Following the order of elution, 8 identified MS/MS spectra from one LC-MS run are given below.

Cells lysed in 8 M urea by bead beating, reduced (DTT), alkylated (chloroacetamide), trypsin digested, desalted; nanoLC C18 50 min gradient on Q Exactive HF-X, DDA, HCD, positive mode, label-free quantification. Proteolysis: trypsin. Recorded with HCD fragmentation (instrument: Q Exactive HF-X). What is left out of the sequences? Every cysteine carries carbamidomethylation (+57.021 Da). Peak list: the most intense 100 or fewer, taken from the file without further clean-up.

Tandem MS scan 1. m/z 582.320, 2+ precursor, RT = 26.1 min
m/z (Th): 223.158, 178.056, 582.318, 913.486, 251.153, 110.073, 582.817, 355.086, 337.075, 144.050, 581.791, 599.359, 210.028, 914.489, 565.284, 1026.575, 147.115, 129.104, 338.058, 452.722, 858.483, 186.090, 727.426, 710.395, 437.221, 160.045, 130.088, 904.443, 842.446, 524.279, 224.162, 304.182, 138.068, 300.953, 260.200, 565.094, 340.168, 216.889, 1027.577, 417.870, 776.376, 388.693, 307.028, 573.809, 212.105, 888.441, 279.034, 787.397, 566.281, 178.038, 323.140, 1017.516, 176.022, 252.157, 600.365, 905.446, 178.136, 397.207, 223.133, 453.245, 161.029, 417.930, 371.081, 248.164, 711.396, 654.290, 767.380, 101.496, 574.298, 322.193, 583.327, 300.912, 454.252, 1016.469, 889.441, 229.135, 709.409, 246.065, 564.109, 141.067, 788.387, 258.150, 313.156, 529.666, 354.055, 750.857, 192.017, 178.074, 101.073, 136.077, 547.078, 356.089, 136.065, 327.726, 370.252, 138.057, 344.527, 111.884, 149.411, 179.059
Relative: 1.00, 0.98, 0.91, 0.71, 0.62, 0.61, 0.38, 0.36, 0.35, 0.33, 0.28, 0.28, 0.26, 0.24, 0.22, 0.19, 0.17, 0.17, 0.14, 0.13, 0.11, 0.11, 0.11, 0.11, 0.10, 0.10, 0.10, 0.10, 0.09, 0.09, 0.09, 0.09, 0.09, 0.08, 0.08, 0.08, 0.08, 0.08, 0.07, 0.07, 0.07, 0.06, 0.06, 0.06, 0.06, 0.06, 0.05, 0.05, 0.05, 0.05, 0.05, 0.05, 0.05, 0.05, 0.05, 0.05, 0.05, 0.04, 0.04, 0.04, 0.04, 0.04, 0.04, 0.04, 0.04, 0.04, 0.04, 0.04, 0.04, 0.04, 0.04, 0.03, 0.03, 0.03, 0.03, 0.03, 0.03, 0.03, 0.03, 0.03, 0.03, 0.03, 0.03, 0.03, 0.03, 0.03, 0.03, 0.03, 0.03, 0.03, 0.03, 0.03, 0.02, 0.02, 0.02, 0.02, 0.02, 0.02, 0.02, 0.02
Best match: HIADQPNQIK
Probability correct: 99%
Also possible: none
Formula: C50H82N16O16
Theoretical neutral mass: 1162.6095 Da
Taxon: Carnobacterium maltaromaticum
Peak annotations:
* 223.158 = a2
* 582.318 = prec²⁺
* 913.486 = y8
* 251.153 = b2
* 110.073 = imm(H)
* 582.817 = prec²⁺ M+1
* 599.359 = y5
* 914.489 = y8 M+1
* 565.284 = b5
* 1026.575 = y9
* 147.115 = y1
* 129.104 = y1-H2O
* 452.722 = b8²⁺
* 727.426 = y6
* 710.395 = y6-NH3
* 437.221 = b4
* 130.088 = y1-NH3
* 904.443 = b8
* 842.446 = y7
* 224.162 = a2 M+1
* 304.182 = b3-H2O
* 260.200 = y2
* 340.168 = internal QPN
* 1027.577 = y9 M+1
* 776.376 = b7
* 388.693 = b7²⁺
* 573.809 = prec-NH3²⁺
* 212.105 = internal PN
* 1017.516 = b9
* 252.157 = b2 M+1
* 600.365 = y5 M+1
* 905.446 = b8 M+1
* 711.396 = y6-NH3 M+1
* 322.193 = b3
* 101.073 = imm(Q)
* 370.252 = y3-H2O

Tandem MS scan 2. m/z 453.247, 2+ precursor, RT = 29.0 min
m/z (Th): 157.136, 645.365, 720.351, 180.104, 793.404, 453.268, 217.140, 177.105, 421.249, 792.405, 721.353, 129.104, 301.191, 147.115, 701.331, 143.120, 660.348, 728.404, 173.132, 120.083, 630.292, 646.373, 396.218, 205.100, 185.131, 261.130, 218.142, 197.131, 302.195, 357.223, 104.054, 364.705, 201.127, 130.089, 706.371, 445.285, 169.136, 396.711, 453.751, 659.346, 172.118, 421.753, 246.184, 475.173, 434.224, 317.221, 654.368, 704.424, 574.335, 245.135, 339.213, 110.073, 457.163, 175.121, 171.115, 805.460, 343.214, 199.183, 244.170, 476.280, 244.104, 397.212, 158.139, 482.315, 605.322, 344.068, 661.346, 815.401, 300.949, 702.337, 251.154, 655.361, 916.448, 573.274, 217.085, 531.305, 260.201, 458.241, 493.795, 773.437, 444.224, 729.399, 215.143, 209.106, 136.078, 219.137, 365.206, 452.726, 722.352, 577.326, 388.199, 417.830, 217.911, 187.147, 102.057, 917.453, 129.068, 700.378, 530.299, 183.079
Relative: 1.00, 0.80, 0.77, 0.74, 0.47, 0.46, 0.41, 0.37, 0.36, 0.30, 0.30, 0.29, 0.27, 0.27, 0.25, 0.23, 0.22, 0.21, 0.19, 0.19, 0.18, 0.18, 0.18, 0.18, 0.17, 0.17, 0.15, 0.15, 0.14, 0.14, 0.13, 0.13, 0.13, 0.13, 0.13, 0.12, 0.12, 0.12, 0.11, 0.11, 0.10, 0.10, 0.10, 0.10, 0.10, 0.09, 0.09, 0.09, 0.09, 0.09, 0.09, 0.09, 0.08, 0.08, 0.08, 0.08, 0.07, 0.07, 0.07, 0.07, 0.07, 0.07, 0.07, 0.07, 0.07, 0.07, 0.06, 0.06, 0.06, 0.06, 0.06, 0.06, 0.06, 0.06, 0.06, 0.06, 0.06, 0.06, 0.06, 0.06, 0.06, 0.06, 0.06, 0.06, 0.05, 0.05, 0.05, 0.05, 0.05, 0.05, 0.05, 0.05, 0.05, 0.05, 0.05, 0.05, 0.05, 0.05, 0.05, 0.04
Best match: LM(ox)AEQGLK
Probability correct: 99%
Also possible: none
Formula: C38H68N10O13S
Theoretical neutral mass: 904.4688 Da
Peak annotations:
* 645.365 = y6
* 421.249 = prec-CH4SO²⁺
* 792.405 = y7
* 129.104 = y1-H2O
* 147.115 = y1
* 728.404 = y7-CH4SO
* 646.373 = y6 M+1
* 261.130 = b2
* 197.131 = b2-CH4SO
* 104.054 = imm(M)
* 364.705 = y7-CH4SO²⁺
* 130.089 = y1-NH3
* 445.285 = y4
* 396.711 = y7²⁺
* 421.753 = prec-CH4SO²⁺ M+1
* 317.221 = y3
* 397.212 = b4-CH4SO
* 260.201 = y2
* 365.206 = y7-CH4SO²⁺ M+1
* 102.057 = imm(E)

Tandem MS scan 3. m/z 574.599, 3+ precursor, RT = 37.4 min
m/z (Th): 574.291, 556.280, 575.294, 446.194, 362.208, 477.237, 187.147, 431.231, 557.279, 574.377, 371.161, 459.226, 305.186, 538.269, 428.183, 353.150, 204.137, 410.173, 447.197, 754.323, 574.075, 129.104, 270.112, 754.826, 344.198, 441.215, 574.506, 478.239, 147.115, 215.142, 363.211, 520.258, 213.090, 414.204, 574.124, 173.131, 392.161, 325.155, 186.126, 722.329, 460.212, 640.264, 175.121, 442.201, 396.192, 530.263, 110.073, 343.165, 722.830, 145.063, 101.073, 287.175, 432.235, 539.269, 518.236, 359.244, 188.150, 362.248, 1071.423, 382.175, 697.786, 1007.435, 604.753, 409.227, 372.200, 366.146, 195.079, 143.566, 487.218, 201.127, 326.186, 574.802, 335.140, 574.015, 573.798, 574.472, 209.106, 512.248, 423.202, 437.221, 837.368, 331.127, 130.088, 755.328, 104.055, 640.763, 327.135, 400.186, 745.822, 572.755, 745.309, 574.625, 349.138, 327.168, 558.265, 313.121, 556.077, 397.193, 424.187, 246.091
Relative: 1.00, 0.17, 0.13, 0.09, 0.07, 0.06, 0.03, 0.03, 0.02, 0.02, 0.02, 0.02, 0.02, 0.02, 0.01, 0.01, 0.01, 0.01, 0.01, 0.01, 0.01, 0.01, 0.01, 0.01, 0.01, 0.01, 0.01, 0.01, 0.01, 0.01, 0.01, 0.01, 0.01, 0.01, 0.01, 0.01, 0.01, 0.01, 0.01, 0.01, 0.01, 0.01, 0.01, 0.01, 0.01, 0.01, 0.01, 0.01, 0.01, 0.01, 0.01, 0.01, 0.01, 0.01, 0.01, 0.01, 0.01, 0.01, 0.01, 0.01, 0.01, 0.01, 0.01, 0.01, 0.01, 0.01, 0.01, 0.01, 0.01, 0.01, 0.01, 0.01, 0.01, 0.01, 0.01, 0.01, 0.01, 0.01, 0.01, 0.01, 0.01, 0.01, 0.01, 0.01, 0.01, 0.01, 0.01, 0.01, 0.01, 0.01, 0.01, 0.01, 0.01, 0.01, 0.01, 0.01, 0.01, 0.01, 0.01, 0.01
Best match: TILDAHSM(ox)GFDNNDR
Probability correct: 90%
Also possible: none
Formula: C70H108N22O27S
Theoretical neutral mass: 1720.7475 Da
Taxon: Carnobacterium maltaromaticum
Peak annotations:
* 187.147 = a2
* 410.173 = y7-H2O²⁺
* 754.323 = y13²⁺
* 754.826 = y13²⁺ M+1
* 215.142 = b2
* 640.264 = y11²⁺
* 175.121 = y1
* 110.073 = imm(H)
* 518.236 = y4
* 188.150 = a2 M+1
* 1071.423 = y9
* 697.786 = y12²⁺
* 604.753 = y10²⁺
* 326.186 = b6²⁺
* 837.368 = y7
* 755.328 = y13²⁺ M+2
* 104.055 = imm(M)
* 640.763 = y11²⁺ M+1
* 745.822 = y13-NH3²⁺
* 745.309 = y13-H2O²⁺

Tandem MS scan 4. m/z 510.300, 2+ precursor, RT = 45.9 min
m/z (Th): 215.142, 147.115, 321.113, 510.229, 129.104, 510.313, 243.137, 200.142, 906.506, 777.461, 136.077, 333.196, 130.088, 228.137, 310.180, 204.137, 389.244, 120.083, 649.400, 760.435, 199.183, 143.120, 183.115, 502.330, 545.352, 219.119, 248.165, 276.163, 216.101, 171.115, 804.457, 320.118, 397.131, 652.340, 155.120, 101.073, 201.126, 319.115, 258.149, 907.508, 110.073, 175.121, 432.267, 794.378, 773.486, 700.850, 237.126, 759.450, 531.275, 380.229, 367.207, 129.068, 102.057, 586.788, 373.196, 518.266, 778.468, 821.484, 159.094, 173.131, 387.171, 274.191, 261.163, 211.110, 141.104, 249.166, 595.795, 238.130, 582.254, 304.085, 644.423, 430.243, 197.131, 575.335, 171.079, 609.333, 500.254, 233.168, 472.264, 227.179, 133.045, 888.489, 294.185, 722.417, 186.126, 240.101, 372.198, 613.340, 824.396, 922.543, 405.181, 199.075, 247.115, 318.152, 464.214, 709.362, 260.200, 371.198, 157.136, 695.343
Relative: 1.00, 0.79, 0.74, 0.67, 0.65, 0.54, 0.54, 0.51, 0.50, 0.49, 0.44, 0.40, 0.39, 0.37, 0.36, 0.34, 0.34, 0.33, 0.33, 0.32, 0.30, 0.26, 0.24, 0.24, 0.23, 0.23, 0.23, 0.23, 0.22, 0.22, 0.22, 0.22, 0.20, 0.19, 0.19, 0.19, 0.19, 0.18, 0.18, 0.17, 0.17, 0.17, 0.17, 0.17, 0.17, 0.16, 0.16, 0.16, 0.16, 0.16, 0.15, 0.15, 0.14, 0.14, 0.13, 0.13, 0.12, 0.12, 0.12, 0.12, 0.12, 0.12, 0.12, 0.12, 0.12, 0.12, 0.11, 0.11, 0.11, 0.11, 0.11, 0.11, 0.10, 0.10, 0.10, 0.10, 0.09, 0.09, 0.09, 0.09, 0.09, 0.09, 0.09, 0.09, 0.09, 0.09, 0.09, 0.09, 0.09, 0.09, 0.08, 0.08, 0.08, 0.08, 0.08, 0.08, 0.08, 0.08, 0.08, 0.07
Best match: IEQFLIEK
Probability correct: 99%
Also possible: none
Formula: C48H78N10O14
Theoretical neutral mass: 1018.5699 Da
Taxon: Carnobacterium maltaromaticum
Peak annotations:
* 215.142 = a2
* 147.115 = y1
* 129.104 = y1-H2O
* 243.137 = b2
* 906.506 = y7
* 777.461 = y6
* 130.088 = y1-NH3
* 389.244 = y3
* 120.083 = imm(F)
* 649.400 = y5
* 760.435 = y6-NH3
* 502.330 = y4
* 101.073 = imm(Q)
* 258.149 = y2-H2O
* 907.508 = y7 M+1
* 759.450 = y6-H2O
* 380.229 = y6-H2O²⁺
* 102.057 = imm(E)
* 518.266 = b4
* 778.468 = y6 M+1
* 387.171 = internal EQF-H2O
* 500.254 = b4-H2O
* 888.489 = y7-H2O
* 613.340 = b5-H2O
* 405.181 = internal EQF
* 371.198 = b3

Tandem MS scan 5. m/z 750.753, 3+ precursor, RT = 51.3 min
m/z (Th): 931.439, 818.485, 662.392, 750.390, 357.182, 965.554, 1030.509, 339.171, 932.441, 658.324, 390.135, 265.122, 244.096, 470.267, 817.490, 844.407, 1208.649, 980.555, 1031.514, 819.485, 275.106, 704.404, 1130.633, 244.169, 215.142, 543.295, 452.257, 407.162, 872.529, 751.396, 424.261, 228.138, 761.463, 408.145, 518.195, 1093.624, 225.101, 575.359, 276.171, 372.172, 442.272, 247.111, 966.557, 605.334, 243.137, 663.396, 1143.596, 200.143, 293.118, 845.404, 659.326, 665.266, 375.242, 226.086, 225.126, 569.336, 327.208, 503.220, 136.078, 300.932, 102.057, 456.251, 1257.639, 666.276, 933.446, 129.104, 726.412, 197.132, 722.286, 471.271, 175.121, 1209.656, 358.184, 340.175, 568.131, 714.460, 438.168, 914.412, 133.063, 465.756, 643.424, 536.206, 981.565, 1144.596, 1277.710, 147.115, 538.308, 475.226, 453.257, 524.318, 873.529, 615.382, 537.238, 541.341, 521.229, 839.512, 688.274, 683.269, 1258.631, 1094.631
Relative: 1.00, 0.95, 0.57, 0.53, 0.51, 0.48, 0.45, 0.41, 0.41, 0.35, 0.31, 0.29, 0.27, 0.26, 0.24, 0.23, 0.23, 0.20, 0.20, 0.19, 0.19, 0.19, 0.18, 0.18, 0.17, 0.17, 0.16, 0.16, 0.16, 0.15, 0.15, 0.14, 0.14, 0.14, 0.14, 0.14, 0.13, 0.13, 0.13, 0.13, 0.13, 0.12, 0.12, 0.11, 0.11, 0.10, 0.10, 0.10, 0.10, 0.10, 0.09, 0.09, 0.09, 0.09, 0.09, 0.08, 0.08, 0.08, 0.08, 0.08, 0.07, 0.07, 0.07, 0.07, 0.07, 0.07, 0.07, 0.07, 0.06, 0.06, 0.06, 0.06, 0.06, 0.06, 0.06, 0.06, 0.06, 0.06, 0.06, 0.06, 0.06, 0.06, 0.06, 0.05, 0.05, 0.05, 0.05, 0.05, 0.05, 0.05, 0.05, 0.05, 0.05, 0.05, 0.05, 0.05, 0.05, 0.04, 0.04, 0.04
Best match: ENETVLIHAGASGVGTAAIQLAK
Probability correct: 90%
Also possible: none
Formula: C97H164N28O33
Theoretical neutral mass: 2249.2016 Da
Taxon: Carnobacterium maltaromaticum
Peak annotations:
* 244.096 = b2
* 872.529 = y9
* 442.272 = y4-NH3
* 200.143 = y2-H2O
* 226.086 = b2-H2O
* 102.057 = a1
* 129.104 = y1-H2O
* 726.412 = y16²⁺
* 714.460 = y7
* 643.424 = y6
* 147.115 = y1
* 873.529 = y9 M+1
Probable co-eluting peptide: EYDQFGVSSLVTR, 2+, precursor 750.88. Ions: y1 175.121, y2 276.171, b2 293.118, y3 375.242, b3 408.145, b4 536.206, y5 575.359, y6 662.392, y7 761.463, y8 818.485, y9 965.554, y11 1208.649

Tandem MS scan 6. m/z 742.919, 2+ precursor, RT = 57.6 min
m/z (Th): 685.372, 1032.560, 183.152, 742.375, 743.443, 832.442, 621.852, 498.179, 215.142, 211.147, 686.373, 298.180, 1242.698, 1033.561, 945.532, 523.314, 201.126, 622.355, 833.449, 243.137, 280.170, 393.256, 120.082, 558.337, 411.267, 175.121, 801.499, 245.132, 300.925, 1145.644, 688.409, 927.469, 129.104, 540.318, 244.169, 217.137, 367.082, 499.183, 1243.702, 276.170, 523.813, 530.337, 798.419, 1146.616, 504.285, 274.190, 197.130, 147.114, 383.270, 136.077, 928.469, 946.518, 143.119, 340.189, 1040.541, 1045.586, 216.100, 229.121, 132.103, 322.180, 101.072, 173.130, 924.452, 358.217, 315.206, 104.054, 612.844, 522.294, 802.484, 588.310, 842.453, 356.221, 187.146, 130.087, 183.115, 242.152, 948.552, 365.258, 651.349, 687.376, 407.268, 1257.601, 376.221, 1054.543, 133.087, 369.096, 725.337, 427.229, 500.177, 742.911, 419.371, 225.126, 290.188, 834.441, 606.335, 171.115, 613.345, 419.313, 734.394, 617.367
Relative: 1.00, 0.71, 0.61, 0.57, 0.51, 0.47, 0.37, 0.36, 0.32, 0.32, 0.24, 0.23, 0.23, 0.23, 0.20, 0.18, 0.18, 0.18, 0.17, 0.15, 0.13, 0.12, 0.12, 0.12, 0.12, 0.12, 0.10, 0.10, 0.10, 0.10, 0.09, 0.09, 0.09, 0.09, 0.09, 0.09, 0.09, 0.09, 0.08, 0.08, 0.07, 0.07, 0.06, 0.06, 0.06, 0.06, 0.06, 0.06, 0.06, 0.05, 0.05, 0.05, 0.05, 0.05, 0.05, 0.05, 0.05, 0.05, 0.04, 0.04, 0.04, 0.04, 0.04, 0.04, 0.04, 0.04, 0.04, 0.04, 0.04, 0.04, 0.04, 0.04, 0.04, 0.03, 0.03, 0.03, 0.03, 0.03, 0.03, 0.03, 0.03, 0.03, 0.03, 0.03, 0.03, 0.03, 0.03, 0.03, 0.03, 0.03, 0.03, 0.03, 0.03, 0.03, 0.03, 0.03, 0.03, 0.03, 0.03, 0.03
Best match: EIPISLFPGQEVR
Probability correct: 99%
Also possible: none
Formula: C68H109N17O20
Theoretical neutral mass: 1483.8035 Da
Taxon: Carnobacterium maltaromaticum
Peak annotations:
* 685.372 = y6
* 1032.560 = y9
* 183.152 = internal IP-CO
* 832.442 = y7
* 621.852 = y11²⁺
* 215.142 = a2
* 211.147 = internal IP
* 686.373 = y6 M+1
* 298.180 = internal PIS
* 1242.698 = y11
* 1033.561 = y9 M+1
* 945.532 = y8
* 201.126 = internal IS
* 622.355 = y11²⁺ M+1
* 833.449 = y7 M+1
* 243.137 = b2
* 280.170 = internal PIS-H2O
* 120.082 = imm(F)
* 558.337 = internal PISLF
* 411.267 = internal IPIS
* 175.121 = y1
* 245.132 = internal FP
* 1145.644 = y10
* 217.137 = internal FP-CO
* 1243.702 = y11 M+1
* 274.190 = y2
* 340.189 = b3
* 322.180 = b3-H2O
* 101.072 = imm(Q)
* 173.130 = internal IS-CO
* 358.217 = internal LFP
* 612.844 = y11-H2O²⁺
* 522.294 = b5-H2O
* 183.115 = internal IS-H2O
* 687.376 = y6 M+2
* 225.126 = b2-H2O
* 613.345 = y11-H2O²⁺ M+1
Probable co-eluting peptide: EVSQIEFFIDTR, 2+, precursor 742.38. Ions: b2 229.121, y2 276.170, y4 504.285, y5 651.349, y6 798.419, y7 927.469

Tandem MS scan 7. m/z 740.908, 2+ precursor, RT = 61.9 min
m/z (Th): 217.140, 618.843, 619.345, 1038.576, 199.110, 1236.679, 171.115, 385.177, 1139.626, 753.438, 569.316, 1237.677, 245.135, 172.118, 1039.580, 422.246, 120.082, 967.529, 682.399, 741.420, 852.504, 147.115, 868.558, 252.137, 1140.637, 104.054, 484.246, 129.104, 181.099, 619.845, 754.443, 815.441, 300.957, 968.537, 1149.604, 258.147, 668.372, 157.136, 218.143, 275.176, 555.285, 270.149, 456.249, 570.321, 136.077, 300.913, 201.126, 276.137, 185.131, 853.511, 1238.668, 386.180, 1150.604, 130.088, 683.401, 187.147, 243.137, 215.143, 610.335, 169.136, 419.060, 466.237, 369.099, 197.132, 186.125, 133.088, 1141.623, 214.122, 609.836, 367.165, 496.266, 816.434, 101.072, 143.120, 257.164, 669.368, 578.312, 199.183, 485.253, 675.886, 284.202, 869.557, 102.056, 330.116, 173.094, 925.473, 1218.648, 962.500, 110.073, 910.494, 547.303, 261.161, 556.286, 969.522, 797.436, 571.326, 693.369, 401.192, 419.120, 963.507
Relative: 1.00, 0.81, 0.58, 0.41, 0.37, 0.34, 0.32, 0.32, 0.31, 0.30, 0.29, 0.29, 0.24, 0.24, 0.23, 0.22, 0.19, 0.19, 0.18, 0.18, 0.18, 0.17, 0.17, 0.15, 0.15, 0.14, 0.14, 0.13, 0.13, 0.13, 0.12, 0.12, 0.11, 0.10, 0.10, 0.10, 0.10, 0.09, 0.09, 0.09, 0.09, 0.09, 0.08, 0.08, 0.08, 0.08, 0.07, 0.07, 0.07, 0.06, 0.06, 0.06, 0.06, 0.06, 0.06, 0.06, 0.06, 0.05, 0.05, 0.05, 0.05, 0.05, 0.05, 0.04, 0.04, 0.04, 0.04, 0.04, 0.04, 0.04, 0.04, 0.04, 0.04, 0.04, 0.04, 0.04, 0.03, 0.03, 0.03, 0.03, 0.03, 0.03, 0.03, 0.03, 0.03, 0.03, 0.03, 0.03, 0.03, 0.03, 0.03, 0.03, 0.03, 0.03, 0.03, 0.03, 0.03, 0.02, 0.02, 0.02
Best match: MLPTADVALFFQK
Probability correct: 99%
Also possible: none
Formula: C70H109N15O18S
Theoretical neutral mass: 1479.7796 Da
Taxon: Carnobacterium maltaromaticum
Peak annotations:
* 217.140 = a2
* 618.843 = y11²⁺
* 619.345 = y11²⁺ M+1
* 1038.576 = y9
* 199.110 = internal PT
* 1236.679 = y11
* 171.115 = internal VA
* 385.177 = internal PTAD
* 1139.626 = y10
* 753.438 = y6
* 569.316 = y4
* 1237.677 = y11 M+1
* 245.135 = b2
* 1039.580 = y9 M+1
* 422.246 = y3
* 120.082 = imm(F)
* 967.529 = y8
* 682.399 = y5
* 852.504 = y7
* 147.115 = y1
* 252.137 = internal PTA-H2O
* 1140.637 = y10 M+1
* 104.054 = imm(M)
* 484.246 = internal PTADV
* 129.104 = y1-H2O
* 181.099 = internal PT-H2O
* 619.845 = y11²⁺ M+2
* 754.443 = y6 M+1
* 968.537 = y8 M+1
* 258.147 = y2-NH3
* 157.136 = internal AL-CO
* 218.143 = a2 M+1
* 275.176 = y2
* 555.285 = internal PTADVA
* 270.149 = internal PTA
* 570.321 = y4 M+1
* 276.137 = internal FQ
* 185.131 = internal AL
* 853.511 = y7 M+1
* 386.180 = internal PTAD M+1
* 130.088 = y1-NH3
* 683.401 = y5 M+1
* 610.335 = y11-NH3²⁺
* 609.836 = y11-H2O²⁺
* 496.266 = b5-H2O
* 101.072 = imm(Q)
* 143.120 = internal VA-CO
* 257.164 = y2-H2O
* 485.253 = internal PTADV M+1
* 284.202 = internal VAL
* 173.094 = internal TA
* 261.161 = internal LF
* 556.286 = internal PTADVA M+1
* 571.326 = y4 M+2

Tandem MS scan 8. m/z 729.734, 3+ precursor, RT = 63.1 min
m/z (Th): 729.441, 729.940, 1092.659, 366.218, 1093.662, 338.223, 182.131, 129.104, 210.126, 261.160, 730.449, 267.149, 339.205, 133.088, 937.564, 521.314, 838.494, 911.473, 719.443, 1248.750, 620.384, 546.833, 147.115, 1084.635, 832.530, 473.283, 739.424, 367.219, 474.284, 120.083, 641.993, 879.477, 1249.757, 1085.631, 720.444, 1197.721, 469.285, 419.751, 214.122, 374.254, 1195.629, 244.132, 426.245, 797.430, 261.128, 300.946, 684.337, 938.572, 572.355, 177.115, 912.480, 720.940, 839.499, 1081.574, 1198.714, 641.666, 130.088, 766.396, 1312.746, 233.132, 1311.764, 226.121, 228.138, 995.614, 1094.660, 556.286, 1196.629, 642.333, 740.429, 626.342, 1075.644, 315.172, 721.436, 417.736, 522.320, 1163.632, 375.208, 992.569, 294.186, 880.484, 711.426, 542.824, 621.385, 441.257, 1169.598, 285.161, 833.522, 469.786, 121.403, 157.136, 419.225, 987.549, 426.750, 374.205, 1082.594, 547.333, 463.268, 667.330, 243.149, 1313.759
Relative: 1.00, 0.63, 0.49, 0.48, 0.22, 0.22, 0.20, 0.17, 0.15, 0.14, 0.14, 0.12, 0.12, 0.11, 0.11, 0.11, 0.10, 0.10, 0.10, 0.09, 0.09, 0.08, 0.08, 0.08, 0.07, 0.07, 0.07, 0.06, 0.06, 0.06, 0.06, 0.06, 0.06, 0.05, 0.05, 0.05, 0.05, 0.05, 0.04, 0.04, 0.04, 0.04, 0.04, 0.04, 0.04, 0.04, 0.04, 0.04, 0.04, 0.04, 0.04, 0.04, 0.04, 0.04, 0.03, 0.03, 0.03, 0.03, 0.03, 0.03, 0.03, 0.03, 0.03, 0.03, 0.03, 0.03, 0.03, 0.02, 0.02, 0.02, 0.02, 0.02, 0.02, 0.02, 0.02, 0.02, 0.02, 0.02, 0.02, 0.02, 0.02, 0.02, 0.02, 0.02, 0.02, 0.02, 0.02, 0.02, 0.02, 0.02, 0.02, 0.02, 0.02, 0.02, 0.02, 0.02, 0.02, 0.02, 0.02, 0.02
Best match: VNTISHNILNGLNLQDFFK
Probability correct: 90%
Also possible: none
Formula: C99H155N27O29
Theoretical neutral mass: 2186.1484 Da
Taxon: Carnobacterium maltaromaticum
Peak annotations:
* 129.104 = y1-H2O
* 911.473 = y7
* 147.115 = y1
* 120.083 = imm(F)
* 879.477 = b8
* 214.122 = b2
* 1195.629 = y10
* 797.430 = y6
* 684.337 = y5
* 912.480 = y7 M+1
* 1081.574 = y9
* 130.088 = y1-NH3
* 766.396 = b7
* 556.286 = y4
* 1196.629 = y10 M+1
* 315.172 = b3
* 1163.632 = b11
* 992.569 = b9
* 294.186 = y2
* 880.484 = b8 M+1
* 441.257 = y3
* 987.549 = y17²⁺